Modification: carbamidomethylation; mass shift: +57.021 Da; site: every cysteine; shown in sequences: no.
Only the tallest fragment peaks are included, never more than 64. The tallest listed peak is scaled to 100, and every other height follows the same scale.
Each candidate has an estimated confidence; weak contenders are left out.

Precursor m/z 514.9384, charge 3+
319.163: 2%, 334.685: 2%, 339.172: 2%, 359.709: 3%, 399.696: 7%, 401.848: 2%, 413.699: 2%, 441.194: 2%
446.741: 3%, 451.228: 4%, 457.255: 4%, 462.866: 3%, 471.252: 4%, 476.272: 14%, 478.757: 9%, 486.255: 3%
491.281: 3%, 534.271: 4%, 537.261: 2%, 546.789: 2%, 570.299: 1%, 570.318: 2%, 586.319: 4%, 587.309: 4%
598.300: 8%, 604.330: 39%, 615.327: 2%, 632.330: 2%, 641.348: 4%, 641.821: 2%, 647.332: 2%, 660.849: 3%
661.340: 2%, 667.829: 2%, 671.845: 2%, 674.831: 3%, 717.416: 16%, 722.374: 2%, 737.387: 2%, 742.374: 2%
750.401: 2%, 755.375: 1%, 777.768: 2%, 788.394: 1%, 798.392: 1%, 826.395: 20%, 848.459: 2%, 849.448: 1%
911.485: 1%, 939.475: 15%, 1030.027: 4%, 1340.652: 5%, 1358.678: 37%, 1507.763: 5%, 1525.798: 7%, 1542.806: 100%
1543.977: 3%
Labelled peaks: y3 +K(hib)DK 476.272; y4 +Q 604.330; y5 +L 717.416; y6 +M 848.459; y8++ +FP 546.789; y9++ +H 615.327; y10 +E 1358.678; b4 451.228; b5 +F 598.300; b7 +PM 826.395; b7++ 413.699; b8 +L 939.475; b9++ +Q 534.271; b10++ +K(hib) 641.348; y4-H2O 586.319; y4-NH3 587.309; y10-H2O 1340.652; b6-H2O++ 339.172; b10-H2O++ 632.330; a7 798.392; a8 911.485; precursor 1542.806
Putative peptide: ALEHFPMLQK(hib)DK - 90%
Formula: C70H111N17O20S; Share of listed intensity explained: 75%; Source protein: Glycerol-3-phosphate dehydrogenase, mitochondrial (Gpd2, Q64521); Order not shown by the fragments: A1-L2, D11-K12

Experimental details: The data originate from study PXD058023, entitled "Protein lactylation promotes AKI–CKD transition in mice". The biological material was derived from Mus musculus. Experimental condition: material: kidney. Proteins were cut into peptides with trypsin. MS used: timsTOF Pro. Fragment peaks have been charge-reduced to 1+ wherever their charge could be determined.